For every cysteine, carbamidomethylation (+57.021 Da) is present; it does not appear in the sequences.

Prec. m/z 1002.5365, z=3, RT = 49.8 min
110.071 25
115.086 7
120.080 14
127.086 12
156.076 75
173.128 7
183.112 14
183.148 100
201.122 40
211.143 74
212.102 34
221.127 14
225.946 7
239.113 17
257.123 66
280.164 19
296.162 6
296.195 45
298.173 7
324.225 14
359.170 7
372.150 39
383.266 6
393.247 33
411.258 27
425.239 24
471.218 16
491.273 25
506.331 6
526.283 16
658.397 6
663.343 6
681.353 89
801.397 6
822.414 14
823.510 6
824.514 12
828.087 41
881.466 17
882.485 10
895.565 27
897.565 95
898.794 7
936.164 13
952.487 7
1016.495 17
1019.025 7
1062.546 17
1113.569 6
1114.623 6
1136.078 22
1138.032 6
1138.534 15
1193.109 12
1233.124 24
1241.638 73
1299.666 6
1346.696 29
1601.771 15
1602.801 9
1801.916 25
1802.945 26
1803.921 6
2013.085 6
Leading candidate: ISLPLPNFSSLNLRETNLDSLPLVDTH
Confidence: secure
Competing matches: none in contention
Theoretical neutral mass: 3004.5870 Da | Mass error: +0.2 ppm | Intensity explained: 64% | Backbone bonds with an ion: 13 of 26 | Species: Homo sapiens | Residues the ladder does not order: I1-S2, L5-P6, S10-D19, S20-L21, P22-L23
Fragment annotation:
183.15 internal LP-CO
681.35 y(6)
156.08 y(1)
211.14 internal LP
257.12 y(2)
296.20 b(3)-H2O
201.12 b(2)
372.15 y(3)
212.10 internal PN
393.25 b(4)-H2O
1346.70 y(24)^2
411.26 b(4)
110.07 immonium H
425.24 internal PLVD
1233.12 y(22)-NH3^2
1136.08 y(20)^2
280.16 internal SLP-H2O
881.47 y(8)
239.11 y(2)-H2O
1062.55 y(19)^2
526.28 internal PLVDT
471.22 y(4)
183.11 b(2)-H2O
120.08 immonium F
324.23 internal LPL
1193.11 y(21)^2
173.13 a(2)
359.17 internal PNF
1019.03 y(18)^2
298.17 internal SLP
506.33 b(5)-H2O
663.34 y(6)-H2O
383.27 a(4)

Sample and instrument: Organism: Homo sapiens. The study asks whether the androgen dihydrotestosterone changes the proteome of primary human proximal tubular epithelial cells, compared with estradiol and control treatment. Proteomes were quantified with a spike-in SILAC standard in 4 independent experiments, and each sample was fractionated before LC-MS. Recorded for this sample: material: primary proximal tubular epithelial cells; method: SILAC spike-in (heavy reference), Q Exactive. The technique used to fragment the peptides was HCD.